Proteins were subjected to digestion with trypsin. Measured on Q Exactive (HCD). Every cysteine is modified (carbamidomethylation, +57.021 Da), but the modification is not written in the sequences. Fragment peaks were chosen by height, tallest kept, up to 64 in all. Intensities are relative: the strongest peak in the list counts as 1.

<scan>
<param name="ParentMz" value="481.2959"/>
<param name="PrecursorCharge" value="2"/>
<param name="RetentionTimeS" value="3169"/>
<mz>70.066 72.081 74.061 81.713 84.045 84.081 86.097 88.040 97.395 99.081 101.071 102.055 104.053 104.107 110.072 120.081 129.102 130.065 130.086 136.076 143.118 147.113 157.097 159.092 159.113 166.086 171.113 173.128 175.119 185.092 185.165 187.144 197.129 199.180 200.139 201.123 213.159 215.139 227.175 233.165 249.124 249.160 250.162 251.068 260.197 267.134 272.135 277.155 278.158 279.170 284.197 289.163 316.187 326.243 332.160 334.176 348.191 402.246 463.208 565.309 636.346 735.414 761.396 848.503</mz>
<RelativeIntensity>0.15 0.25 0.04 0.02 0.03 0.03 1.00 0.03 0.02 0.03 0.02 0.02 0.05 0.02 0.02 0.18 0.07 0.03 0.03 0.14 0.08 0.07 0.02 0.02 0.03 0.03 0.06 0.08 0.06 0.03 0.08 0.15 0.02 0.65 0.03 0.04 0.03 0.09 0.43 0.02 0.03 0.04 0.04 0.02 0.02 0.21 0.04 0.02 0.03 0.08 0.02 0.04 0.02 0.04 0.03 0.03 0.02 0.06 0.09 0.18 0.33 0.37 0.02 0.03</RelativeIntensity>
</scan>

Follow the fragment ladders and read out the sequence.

Precursor neutral mass is 960.577 Da (m/z 481.2959, charge state 2+).

y ions: C-terminus first, starting mass water plus a proton (19.018):
y1 175.119: +156.101 = R
y2 289.163: +114.044 = N
y3 402.246: +113.083 = L/I
y4 565.309: +163.063 = Y
y5 636.346: +71.037 = A
y6 735.414: +99.068 = V
y7 848.503: +113.089 = L/I
From the final y ion to the full peptide (MH+): 113.08 = L/I

b ions, from the N-terminus, starting at a proton (1.007):
b2 227.175: +226.168 = tentatively L/I + L/I
b3 326.243: +99.068 = V

We match the spectrum to LLVAYINR, calculated mass 960.576 Da. Note that the steps do not separate L from I.

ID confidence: 99%
What each peak is: 175.119 is y1, 289.163 is y2, 402.246 is y3, 565.309 is y4, 636.346 is y5, 735.414 is y6, 848.503 is y7, 227.175 is b2, 326.243 is b3, 272.135 is y2-NH3, 199.180 is a2, 143.118 is internal-VA-CO, 171.113 is internal-VA, 185.165 is internal-LV-CO, 213.159 is internal-LV, 249.160 is internal-YI-CO, 277.155 is internal-YI, 284.197 is internal-LVA, 334.176 is internal-VAY, 348.191 is internal-AYI, 72.081 is Imm-V, 86.097 is Imm-L/I, 136.076 is Imm-Y